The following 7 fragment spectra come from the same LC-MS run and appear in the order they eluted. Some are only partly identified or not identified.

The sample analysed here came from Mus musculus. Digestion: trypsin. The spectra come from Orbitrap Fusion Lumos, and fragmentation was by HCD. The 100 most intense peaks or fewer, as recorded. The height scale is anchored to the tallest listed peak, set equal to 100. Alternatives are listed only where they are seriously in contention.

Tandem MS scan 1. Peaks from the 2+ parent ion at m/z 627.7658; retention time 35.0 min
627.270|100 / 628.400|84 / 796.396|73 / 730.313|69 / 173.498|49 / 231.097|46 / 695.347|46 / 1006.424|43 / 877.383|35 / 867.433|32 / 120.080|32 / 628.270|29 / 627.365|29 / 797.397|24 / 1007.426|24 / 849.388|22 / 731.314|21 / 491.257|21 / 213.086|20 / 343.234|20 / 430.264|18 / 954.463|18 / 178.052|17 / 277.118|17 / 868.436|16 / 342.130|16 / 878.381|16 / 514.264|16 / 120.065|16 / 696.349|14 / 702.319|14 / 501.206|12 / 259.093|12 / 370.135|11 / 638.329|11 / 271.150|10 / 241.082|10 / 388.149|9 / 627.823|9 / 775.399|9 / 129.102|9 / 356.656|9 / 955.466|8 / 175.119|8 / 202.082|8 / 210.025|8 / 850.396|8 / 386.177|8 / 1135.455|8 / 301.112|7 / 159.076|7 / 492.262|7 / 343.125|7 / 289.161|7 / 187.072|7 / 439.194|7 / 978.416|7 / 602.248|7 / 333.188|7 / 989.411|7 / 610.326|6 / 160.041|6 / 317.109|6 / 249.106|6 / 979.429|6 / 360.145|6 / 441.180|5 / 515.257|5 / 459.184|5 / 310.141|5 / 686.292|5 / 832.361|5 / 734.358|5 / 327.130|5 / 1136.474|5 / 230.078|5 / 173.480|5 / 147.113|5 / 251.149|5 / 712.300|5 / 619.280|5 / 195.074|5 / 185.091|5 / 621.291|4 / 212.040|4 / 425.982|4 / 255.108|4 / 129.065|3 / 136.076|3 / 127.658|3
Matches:
  N[+0.9840]RNDTQFEET, 55%
  NRN[+0.9840]DTQFEET, 40%
Assignments under the best match: 120.065 (y1), 249.106 (y2), 386.177 (b3), 501.206 (b4), 602.248 (b5), 730.313 (b6), 877.383 (b7), 439.194 (b7²⁺), 1006.424 (b8), 1135.455 (b9), 231.097 (y2-H2O), 360.145 (y3-H2O), 255.108 (b2-NH3), 712.300 (b6-H2O), 356.656 (b6-H2O²⁺), 989.411 (b8-NH3), 702.319 (a6), 849.388 (a7), 459.184 (int NDTQ), 120.080 (imm F), 731.314 (b6 isotope), 850.396 (a7 isotope), 878.381 (b7 isotope), 1007.426 (b8 isotope)

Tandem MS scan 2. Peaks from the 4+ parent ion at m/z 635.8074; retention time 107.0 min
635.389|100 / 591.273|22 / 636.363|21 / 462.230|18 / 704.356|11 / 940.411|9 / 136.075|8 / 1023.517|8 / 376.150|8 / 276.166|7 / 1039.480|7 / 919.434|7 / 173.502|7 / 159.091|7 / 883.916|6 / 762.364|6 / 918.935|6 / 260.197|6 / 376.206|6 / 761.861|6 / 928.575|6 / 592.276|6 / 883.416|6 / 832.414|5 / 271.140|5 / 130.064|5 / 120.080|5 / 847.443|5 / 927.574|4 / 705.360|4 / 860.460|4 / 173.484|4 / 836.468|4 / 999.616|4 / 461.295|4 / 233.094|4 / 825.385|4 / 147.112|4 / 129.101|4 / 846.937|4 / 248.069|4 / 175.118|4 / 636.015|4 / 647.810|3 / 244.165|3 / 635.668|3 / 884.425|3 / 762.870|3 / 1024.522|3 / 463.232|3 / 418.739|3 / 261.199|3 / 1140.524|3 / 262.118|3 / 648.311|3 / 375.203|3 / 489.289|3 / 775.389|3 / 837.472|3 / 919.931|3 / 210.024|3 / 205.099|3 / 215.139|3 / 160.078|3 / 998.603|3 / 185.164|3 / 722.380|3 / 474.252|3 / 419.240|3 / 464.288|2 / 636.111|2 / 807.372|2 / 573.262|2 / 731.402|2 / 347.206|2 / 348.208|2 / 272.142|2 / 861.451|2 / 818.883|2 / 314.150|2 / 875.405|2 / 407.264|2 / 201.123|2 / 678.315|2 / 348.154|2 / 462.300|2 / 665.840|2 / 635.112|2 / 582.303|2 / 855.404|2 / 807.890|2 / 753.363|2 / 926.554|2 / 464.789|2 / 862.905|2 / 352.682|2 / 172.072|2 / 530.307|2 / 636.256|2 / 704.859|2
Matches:
  YPALHKPEN[+0.9840]QDIDWGALEGETR, 90%
  YPALHKPENQ[+0.9840]DIDWGALEGETR, 5%
Elemental formula: C112H166N30O38; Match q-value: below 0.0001
Assignments under the best match: 175.118 (y1), 276.166 (y2), 462.230 (y4), 591.273 (y5), 704.356 (y6), 352.682 (y6²⁺), 775.389 (y7), 832.414 (y8), 582.303 (b5), 647.810 (b11²⁺), 761.861 (b13²⁺), 883.416 (b15²⁺), 918.935 (b16²⁺), 573.262 (y5-H2O), 1039.480 (y18-H2O²⁺), 314.150 (b3-H2O), 419.240 (int PALH), 136.075 (imm Y), 159.091 (imm W), 463.232 (y4 isotope), 592.276 (y5 isotope), 648.311 (b11²⁺ isotope), 705.360 (y6 isotope), 762.364 (b13²⁺ isotope), 762.870 (b13²⁺ 2nd isotope), 883.916 (b15²⁺ isotope), 884.425 (b15²⁺ 2nd isotope), 919.434 (b16²⁺ isotope), 919.931 (b16²⁺ 2nd isotope)

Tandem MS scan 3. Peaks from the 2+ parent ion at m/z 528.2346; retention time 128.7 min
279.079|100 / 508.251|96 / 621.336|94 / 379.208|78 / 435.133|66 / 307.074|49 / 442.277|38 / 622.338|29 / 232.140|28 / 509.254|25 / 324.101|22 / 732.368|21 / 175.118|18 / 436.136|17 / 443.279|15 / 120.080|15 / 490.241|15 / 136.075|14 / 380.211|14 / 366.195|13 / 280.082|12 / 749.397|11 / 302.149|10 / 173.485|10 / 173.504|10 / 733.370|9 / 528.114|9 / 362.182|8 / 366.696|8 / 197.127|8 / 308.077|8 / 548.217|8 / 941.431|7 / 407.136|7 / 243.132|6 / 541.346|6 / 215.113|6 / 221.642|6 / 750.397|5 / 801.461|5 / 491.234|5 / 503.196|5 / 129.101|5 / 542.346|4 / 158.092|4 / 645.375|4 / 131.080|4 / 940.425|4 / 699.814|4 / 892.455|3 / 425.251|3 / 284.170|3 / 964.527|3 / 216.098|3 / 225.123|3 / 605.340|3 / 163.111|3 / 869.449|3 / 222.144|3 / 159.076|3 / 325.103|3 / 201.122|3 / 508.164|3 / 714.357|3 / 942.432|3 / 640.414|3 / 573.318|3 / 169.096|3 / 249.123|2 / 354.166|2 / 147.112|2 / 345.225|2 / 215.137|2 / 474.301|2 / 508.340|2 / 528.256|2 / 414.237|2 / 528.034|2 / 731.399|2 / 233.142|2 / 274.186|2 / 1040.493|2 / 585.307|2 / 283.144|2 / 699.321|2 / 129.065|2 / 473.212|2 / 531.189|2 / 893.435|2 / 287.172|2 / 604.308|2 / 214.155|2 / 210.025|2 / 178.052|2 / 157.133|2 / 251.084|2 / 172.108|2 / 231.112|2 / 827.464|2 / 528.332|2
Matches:
  C[+39.9949]YQLEFGR, 75%
Assignments: 175.118 (y1), 232.140 (y2), 379.208 (y3), 508.251 (y4), 621.336 (y5), 749.397 (y6), 307.074 (b2), 435.133 (b3), 548.217 (b4), 158.092 (y1-NH3), 215.113 (y2-NH3), 362.182 (y3-NH3), 490.241 (y4-H2O), 604.308 (y5-NH3), 732.368 (y6-NH3), 366.195 (y6-H2O²⁺), 531.189 (b4-NH3), 279.079 (a2), 407.136 (a3), 215.137 (int LE-CO), 225.123 (int LE-H2O), 243.132 (int LE), 120.080 (imm F), 136.075 (imm Y), 233.142 (y2 isotope), 280.082 (a2 isotope), 308.077 (b2 isotope), 366.696 (y6-H2O²⁺ isotope), 380.211 (y3 isotope), 436.136 (b3 isotope), 509.254 (y4 isotope), 622.338 (y5 isotope), 733.370 (y6-NH3 isotope), 750.397 (y6 isotope)

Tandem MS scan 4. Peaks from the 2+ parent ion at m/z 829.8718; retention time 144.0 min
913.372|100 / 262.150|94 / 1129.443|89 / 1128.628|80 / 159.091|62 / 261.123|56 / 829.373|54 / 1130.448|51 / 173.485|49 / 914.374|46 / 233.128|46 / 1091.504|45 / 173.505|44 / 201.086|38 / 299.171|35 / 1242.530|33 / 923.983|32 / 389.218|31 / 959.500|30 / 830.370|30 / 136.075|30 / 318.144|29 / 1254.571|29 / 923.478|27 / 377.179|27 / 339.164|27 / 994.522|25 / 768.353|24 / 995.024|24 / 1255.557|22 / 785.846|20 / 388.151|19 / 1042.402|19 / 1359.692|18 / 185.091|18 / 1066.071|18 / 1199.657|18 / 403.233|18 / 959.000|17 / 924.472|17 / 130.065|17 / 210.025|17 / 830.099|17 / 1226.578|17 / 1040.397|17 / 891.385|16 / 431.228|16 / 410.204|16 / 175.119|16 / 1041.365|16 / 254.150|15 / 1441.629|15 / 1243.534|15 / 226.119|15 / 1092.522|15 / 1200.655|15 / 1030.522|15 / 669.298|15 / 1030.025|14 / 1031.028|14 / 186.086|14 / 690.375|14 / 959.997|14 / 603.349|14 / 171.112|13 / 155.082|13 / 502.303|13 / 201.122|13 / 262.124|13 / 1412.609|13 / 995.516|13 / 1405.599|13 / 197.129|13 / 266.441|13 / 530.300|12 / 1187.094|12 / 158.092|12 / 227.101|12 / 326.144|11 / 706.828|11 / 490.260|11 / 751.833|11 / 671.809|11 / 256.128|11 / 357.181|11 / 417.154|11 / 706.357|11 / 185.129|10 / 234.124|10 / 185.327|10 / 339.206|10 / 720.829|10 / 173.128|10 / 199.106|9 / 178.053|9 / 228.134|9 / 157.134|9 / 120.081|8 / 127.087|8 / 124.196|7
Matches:
  VGPYISEPPEYWEA with a sodium ion in place of a proton (+21.982 Da) (unlocalised), 90%
Assignments: 891.385 (y7), 1042.402 (y8), 1129.443 (y9), 1242.530 (y10), 1405.599 (y11), 254.150 (b3), 530.300 (b5), 768.353 (b7), 1091.504 (b10), 1254.571 (b11), 201.086 (y2-H2O), 502.303 (a5), 1226.578 (a11), 318.144 (int GPY), 431.228 (int GPYI), 136.075 (imm Y), 159.091 (imm W), 1130.448 (y9 isotope), 1243.534 (y10 isotope)

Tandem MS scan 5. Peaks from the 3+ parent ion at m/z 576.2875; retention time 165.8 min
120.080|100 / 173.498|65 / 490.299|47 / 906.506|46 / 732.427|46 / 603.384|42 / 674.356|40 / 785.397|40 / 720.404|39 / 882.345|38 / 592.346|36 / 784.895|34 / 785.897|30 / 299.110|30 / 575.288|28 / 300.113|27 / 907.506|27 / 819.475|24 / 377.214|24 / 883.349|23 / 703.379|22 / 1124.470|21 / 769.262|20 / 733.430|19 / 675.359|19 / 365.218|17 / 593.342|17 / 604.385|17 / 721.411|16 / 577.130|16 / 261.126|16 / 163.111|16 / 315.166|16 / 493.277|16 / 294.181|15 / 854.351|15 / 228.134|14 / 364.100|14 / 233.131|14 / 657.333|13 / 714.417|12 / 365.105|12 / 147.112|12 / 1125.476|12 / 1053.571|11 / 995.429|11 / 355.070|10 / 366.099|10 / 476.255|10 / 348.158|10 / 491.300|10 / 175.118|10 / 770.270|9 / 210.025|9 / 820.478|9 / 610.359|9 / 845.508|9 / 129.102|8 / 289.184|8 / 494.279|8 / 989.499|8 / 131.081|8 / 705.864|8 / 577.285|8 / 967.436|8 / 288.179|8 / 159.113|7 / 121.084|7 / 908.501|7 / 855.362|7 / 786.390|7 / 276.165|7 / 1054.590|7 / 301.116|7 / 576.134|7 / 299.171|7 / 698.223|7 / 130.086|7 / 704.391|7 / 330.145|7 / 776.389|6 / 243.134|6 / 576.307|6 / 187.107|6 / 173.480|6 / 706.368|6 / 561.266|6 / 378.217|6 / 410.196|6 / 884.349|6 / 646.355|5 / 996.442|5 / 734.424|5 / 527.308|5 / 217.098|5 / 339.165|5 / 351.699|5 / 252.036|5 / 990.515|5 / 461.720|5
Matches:
  GTGTDEDALIEILTTR with a sodium ion in place of a proton (+21.982 Da) (unlocalised), 90%
Assignments: 175.118 (y1), 276.165 (y2), 377.214 (y3), 490.299 (y4), 603.384 (y5), 732.427 (y6), 845.508 (y7), 705.864 (y12²⁺), 784.895 (y14²⁺), 698.223 (b7), 769.262 (b8), 882.345 (b9), 995.429 (b10), 1124.470 (b11), 714.417 (y6-H2O), 131.081 (a2), 854.351 (a9), 967.436 (a10), 378.217 (y3 isotope), 491.300 (y4 isotope), 604.385 (y5 isotope), 706.368 (y12²⁺ isotope), 733.430 (y6 isotope), 770.270 (b8 isotope), 785.397 (y14²⁺ isotope), 785.897 (y14²⁺ 2nd isotope), 883.349 (b9 isotope), 884.349 (b9 2nd isotope), 1125.476 (b11 isotope)

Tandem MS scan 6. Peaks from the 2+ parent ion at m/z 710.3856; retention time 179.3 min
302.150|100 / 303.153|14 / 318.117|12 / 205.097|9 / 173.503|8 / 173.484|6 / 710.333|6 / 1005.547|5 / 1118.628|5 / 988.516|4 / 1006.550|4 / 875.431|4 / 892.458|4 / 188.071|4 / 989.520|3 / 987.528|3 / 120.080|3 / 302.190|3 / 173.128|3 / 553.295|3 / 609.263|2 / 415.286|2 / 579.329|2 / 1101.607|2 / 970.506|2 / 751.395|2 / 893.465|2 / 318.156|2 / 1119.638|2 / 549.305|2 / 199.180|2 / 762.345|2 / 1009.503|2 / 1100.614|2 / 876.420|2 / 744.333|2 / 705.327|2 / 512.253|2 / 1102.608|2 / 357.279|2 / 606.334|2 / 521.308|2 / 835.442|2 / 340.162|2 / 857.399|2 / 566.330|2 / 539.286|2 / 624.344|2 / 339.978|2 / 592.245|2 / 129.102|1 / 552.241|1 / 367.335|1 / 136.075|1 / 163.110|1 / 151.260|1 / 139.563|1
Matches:
  LLGPNAGPDGLIPW, 90%
Elemental formula: C67H102N16O18; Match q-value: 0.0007
Assignments: 205.097 (y1), 302.150 (y2), 566.330 (b6), 835.442 (b9), 892.458 (b10), 1005.547 (b11), 1118.628 (b12), 549.305 (b6-NH3), 606.334 (b7-NH3), 875.431 (b10-NH3), 987.528 (b11-H2O), 988.516 (b11-NH3), 1100.614 (b12-H2O), 1101.607 (b12-NH3), 199.180 (a2), 340.162 (int GPNA), 303.153 (y2 isotope), 893.465 (b10 isotope), 989.520 (b11-NH3 isotope), 1006.550 (b11 isotope), 1102.608 (b12-NH3 isotope), 1119.638 (b12 isotope)

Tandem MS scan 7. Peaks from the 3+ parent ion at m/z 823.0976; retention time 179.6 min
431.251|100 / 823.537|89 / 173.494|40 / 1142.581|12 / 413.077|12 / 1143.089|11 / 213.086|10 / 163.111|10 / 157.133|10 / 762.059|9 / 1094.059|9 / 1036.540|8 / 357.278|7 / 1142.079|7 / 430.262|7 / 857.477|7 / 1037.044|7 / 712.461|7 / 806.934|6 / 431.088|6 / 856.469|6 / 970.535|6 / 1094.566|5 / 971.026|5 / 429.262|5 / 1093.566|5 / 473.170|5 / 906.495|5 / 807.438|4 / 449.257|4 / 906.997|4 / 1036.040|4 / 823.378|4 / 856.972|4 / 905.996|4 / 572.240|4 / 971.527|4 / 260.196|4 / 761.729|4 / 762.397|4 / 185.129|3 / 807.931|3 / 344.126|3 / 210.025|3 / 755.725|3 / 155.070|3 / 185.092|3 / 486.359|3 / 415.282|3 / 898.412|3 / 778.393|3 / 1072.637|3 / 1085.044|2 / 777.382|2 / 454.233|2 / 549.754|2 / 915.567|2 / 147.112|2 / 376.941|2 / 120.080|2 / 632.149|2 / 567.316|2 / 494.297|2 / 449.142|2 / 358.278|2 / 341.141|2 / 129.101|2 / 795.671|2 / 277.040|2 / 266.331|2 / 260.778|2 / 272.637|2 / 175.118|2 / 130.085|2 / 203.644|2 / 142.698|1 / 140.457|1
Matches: not identified